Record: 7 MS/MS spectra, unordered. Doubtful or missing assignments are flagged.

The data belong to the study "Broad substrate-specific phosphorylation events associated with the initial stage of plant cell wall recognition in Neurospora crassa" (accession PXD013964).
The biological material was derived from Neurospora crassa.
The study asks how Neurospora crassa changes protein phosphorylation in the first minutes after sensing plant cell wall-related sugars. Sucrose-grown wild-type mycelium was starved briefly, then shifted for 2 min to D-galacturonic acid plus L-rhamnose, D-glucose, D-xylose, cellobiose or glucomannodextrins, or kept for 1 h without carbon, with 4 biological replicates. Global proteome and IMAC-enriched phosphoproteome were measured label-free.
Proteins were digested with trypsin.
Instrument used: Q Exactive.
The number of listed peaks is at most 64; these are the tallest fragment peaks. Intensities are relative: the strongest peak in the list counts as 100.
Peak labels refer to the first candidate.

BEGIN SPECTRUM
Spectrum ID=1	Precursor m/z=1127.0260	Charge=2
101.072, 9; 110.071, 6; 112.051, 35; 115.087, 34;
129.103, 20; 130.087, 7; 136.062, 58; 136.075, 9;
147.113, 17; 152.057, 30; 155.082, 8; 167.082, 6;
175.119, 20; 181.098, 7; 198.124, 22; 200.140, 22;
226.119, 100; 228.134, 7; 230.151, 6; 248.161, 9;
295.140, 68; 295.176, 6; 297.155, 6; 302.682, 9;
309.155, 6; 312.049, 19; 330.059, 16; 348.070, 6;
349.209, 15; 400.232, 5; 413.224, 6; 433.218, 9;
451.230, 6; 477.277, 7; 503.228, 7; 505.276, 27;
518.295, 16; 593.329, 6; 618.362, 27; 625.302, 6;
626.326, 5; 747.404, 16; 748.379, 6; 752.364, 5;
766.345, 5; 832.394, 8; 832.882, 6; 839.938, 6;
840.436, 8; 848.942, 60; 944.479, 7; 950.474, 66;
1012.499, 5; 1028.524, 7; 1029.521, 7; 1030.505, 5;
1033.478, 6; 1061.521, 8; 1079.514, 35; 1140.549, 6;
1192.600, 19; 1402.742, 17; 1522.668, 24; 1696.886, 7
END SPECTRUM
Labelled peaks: immonium Q (101.072) | y1-H2O (129.103) | y1-NH3 (130.087) | y1 (147.113) | internal PGA (226.119) | y2-H2O (230.151) | y2 (248.161) | y3 (349.209) | internal PQPGA (451.230) | y7 (752.364) | y17-H3PO4²⁺ (848.942) | y9 (950.474) | y10-H2O (1061.521) | y10 (1079.514) | y11 (1192.600) | y13 (1402.742) | y17-H3PO4 (1696.886)
Peptide: MTPQPGAS[Phospho]PIIEPTSTSQTTK at M+1, strong, 90%
Modifications: phosphorylation on S8
From protein: Transcription factor Iwr1 domain-containing protein (NCU06248, Q7SBQ9)
Protein positions: 86-106
Residues the ladder does not order: M1-S8, P9-I10, P13-T14, S15-Q18

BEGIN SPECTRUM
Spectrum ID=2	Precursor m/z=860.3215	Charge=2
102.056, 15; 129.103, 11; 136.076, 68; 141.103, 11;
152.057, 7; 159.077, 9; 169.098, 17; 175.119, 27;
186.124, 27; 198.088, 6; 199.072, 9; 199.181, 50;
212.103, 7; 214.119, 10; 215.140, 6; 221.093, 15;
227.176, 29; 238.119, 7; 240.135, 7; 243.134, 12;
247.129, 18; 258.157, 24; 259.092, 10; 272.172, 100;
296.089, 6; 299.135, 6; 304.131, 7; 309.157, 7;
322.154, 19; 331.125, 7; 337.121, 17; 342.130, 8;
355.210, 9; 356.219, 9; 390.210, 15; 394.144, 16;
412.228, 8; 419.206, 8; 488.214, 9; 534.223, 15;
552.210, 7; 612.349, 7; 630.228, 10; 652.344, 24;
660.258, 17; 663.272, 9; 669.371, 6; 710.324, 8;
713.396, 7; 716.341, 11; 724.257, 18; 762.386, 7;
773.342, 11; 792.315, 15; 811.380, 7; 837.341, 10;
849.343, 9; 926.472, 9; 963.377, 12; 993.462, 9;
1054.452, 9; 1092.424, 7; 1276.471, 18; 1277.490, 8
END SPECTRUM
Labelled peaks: immonium E (102.056) | y2 (247.129) | b3 (419.206) | b4 (534.223) | b5 (663.272) | y7-H3PO4 (773.342) | b6 (792.315) | b7 (849.343) | b8 (963.377) | b9 (1092.424) | b11-H3PO4 (1276.471)
Peptide: RFDDEEGNES[Phospho]DVLD, strong, 90%
Modifications: phosphorylation on S10
From protein: Eukaryotic translation initiation factor 3 subunit J (hcr-1, Q7S931)
Protein positions: 27-40
Residues the ladder does not order: R1-D3, S10-V12, L13-D14

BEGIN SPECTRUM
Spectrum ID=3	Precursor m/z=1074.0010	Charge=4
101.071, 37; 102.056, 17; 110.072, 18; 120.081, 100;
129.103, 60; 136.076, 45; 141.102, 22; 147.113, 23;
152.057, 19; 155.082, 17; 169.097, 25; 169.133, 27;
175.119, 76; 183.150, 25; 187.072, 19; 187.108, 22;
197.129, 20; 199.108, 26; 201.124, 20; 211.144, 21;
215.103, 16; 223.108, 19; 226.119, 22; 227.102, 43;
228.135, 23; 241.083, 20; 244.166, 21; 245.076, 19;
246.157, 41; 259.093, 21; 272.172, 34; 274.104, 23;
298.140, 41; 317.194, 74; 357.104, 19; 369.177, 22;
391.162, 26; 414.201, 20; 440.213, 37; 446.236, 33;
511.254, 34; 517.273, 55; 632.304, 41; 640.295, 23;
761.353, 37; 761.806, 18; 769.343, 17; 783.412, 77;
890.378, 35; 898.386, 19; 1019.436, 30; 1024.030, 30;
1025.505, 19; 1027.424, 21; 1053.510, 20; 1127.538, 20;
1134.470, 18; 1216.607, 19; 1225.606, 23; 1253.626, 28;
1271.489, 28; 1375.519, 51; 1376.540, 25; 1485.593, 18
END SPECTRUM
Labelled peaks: immonium Q (101.071) | immonium E (102.056) | immonium H (110.072) | immonium F (120.081) | immonium Y (136.076) | y1 (175.119) | b2 (187.072) | y2 (272.172) | b3 (274.104) | internal PTQS (414.201) | internal PTQSP (511.254) | y18³⁺ (632.304) | y7 (783.412) | y20-H2O²⁺ (1053.510) | y21-NH3²⁺ (1127.538) | y23-NH3²⁺ (1225.606)
Peptide: ADSYQGS[Phospho]PTQSPIVQQGPVFTQNESSGSVGRHTPTQNAPR at M+2, very weak, 10% or ADSYQGSPTQSPIVQQGPVFT[Phospho]QNESSGSVGRHTPTQNAPR at M+2, very weak, 10% or ADSYQGSPTQS[Phospho]PIVQQGPVFTQNESSGSVGRHTPTQNAPR at M+2, very weak, 10% or ADSYQGSPTQSPIVQQGPVFTQNES[Phospho]SGSVGRHTPTQNAPR at M+2, very weak, 10%

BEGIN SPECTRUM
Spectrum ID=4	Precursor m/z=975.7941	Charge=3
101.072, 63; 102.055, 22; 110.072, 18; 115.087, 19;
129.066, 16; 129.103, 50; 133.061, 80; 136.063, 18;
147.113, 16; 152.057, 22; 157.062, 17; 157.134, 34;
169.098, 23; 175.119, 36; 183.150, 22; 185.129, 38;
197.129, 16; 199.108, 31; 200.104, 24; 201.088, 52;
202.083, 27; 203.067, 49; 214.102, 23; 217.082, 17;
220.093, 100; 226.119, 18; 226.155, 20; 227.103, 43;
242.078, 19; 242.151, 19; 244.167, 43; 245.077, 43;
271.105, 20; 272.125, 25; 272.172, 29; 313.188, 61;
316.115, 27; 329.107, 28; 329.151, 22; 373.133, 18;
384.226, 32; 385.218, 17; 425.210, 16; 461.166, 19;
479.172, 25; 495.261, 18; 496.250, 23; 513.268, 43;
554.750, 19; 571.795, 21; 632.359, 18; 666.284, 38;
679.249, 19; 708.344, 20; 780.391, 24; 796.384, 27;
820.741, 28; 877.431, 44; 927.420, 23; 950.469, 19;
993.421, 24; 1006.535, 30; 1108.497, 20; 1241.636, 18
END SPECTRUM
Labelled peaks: immonium Q (101.072) | immonium E (102.055) | y1-H2O (129.103) | y1 (147.113) | b3-H2O²⁺ (169.098) | b2 (226.155) | y2 (244.167) | y3-H3PO4 (313.188) | b11-H2O²⁺ (571.795) | y6 (666.284) | b7 (796.384) | b9 (950.469) | y9 (993.421)
Peptide: KPEPETNPGPLALEGQSDAPTEPASS[Phospho]PK at M+1, weak, 60%

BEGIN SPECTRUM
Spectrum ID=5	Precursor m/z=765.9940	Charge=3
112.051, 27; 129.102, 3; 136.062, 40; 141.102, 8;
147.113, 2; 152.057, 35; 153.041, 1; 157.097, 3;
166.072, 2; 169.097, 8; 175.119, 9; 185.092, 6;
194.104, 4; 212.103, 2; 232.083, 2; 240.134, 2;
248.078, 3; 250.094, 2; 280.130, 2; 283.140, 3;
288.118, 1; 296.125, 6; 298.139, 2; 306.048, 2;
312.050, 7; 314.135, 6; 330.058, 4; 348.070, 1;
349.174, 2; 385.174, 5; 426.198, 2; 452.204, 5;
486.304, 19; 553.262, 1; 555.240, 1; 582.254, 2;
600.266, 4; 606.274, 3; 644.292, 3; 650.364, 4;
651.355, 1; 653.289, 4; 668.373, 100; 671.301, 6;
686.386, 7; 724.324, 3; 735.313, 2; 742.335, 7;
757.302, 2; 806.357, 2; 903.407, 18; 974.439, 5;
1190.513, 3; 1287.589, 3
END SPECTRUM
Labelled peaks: y1-H2O (129.102) | y1 (147.113) | b3-H3PO4 (212.103) | b4-H3PO4 (283.140) | y3 (349.174) | y8²⁺ (452.204) | b7-H3PO4 (600.266) | y5 (606.274) | y12²⁺ (644.292) | b8-H3PO4 (671.301) | y6 (735.313) | b9-H3PO4 (742.335) | y7 (806.357) | y8 (903.407) | y9 (974.439) | y11 (1190.513) | y12 (1287.589)
Peptide: AAS[Phospho]ASETAAPAPSEAPAEQESDK at M+1, weak, 40% or AASAS[Phospho]ETAAPAPSEAPAEQESDK at M+1, very weak, 30% or AASASET[Phospho]AAPAPSEAPAEQESDK at M+1, very weak, 25%
From protein: PWWP domain-containing protein (crf4-3, Q7SH45)
Protein positions: 52-74

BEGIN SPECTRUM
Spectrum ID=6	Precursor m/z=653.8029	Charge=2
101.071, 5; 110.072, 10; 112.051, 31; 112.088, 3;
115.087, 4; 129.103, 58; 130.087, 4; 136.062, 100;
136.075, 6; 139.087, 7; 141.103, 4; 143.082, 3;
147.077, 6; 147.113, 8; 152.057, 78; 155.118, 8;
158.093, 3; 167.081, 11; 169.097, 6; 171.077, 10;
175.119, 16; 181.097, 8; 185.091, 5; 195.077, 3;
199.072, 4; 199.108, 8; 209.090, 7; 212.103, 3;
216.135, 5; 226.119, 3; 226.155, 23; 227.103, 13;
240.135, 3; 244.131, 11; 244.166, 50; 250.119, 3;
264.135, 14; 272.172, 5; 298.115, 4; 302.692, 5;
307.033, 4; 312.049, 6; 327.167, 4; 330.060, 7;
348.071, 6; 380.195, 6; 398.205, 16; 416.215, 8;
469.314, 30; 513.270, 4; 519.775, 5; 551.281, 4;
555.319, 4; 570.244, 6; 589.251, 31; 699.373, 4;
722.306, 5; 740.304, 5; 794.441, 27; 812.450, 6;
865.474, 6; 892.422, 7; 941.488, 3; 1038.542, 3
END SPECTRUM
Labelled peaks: y1-H2O (129.103) | y1-NH3 (130.087) | y1 (147.113) | b2-H3PO4 (171.077) | y2-H2O (226.155) | y2 (244.166) | y4 (469.314) | y9²⁺ (519.775) | internal PELDD (570.244) | y6 (699.373) | b7-H3PO4 (740.304) | y7-H2O (794.441) | y7 (812.450) | y8 (941.488) | y9 (1038.542)
Peptide: S[Phospho]TPELDDPKPK, moderate, 65% or ST[Phospho]PELDDPKPK, very weak, 30%
From protein: Histone acetyltransferase type B subunit 2 (hat-2, Q7S7N3)
Protein positions: 432-442

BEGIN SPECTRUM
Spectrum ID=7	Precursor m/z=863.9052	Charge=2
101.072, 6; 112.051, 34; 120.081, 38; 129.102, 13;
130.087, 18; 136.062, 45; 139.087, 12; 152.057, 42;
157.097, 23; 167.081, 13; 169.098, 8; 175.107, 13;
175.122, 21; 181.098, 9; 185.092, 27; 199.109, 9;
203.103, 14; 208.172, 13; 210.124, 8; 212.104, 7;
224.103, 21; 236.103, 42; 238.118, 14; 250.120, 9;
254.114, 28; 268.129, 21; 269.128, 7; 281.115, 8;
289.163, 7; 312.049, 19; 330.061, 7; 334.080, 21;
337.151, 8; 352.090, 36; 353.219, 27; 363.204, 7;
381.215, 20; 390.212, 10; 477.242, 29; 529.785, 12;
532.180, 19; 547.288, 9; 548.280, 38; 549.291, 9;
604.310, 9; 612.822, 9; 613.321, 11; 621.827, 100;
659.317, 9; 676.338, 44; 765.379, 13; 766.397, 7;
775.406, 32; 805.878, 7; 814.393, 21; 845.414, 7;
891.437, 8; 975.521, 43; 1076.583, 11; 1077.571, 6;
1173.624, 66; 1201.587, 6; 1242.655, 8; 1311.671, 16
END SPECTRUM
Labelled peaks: immonium Q (101.072) | a2 (175.107) | y1 (175.122) | b2-H2O (185.092) | b2 (203.103) | y2 (289.163) | internal PSS[Phospho]-H2O (334.080) | internal PSS[Phospho] (352.090) | y3 (390.212) | y4 (477.242) | y10-H2O²⁺ (529.785) | y5 (548.280) | y12-H3PO4²⁺ (621.827) | y6-NH3 (659.317) | y6 (676.338) | y7 (775.406) | y8-NH3 (845.414) | y9 (975.521) | y11 (1173.624) | y12-H3PO4 (1242.655)
Peptide: TTPSS[Phospho]PTISVQASTNR, very strong, 98%
Modifications: phosphorylation on S5
From protein: 6-phosphofructo-2-kinase (NCU01728, V5INJ7)
Protein positions: 141-156
Residues the ladder does not order: P3-S5, P6-T7, I8-S9